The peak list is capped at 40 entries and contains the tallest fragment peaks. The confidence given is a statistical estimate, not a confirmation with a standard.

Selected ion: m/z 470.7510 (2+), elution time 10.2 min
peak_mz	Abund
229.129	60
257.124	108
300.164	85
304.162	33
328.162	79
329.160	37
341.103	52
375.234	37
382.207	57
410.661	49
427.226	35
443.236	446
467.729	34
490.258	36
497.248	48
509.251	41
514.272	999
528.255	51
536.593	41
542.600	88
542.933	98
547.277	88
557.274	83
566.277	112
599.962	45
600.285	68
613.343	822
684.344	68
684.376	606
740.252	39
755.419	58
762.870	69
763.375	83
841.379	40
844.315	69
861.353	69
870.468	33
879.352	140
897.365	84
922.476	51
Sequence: AGGAAVAPNGR, very strong
PTMs: none
Formula: C38H65N15O13
Mass error: -1.3 ppm
Explained intensity: 67%
Taxon: Caulobacter vibrioides
Precursor neutral mass: 939.487 Da
Marked peaks: 514.272 is y5, 613.343 is y6, 684.376 is y7, 443.236 is y4, 257.124 is b4, 300.164 is a5, 328.162 is b5, 229.129 is a4, 755.419 is y8, 382.207 is int VAPN, 497.248 is y5-NH3, 329.160 is y3-NH3, 427.226 is b6

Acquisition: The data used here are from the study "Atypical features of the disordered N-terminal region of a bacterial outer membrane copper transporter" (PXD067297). The sample was prepared from Caulobacter vibrioides NA1000. The peptides result from digestion with trypsin. The mass spectrometer used for acquisition was timsTOF Pro.